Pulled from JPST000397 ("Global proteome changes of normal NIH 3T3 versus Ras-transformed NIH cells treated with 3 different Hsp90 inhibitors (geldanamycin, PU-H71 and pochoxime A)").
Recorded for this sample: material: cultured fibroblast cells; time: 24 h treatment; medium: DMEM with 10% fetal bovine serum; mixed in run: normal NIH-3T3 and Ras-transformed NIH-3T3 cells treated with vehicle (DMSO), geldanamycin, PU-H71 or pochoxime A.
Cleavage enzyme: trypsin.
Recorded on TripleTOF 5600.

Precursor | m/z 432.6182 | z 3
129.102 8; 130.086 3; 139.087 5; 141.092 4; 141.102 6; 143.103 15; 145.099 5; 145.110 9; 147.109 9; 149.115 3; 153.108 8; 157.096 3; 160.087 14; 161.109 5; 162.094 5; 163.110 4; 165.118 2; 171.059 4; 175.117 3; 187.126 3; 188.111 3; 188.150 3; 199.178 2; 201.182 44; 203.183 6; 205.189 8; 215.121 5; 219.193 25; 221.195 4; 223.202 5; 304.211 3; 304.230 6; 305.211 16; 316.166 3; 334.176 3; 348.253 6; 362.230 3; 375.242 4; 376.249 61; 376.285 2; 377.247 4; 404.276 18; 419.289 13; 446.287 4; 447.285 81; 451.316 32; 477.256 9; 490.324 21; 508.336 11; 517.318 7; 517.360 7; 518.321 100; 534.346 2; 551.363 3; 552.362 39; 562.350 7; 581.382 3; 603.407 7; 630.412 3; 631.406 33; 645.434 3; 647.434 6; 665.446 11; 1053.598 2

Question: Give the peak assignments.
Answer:
451.316 y1+ +K[+304.2054]
552.362 y2+ +T
665.446 y3+ +L
376.249 b1+ +[+304.2054]-A
447.285 b2+ +A
518.321 b3+ +A
631.406 b4+ +L
647.434 y3-H2O+
348.253 a1+
419.289 a2+
490.324 a3+
603.407 a4+
305.211 intact tag

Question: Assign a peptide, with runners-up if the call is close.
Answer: [+304.2054]-AAALLTK[+304.2054] (0.99)

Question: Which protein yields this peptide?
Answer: UBX domain-containing protein 4 (Ubxn4, Q8VCH8), residues 293 to 299.

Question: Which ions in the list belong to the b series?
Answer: b1, b2, b3 and b4.

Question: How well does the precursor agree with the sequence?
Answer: Expected m/z 432.6217; deviation -8.2 ppm.

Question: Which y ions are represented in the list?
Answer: y1, y2 and y3.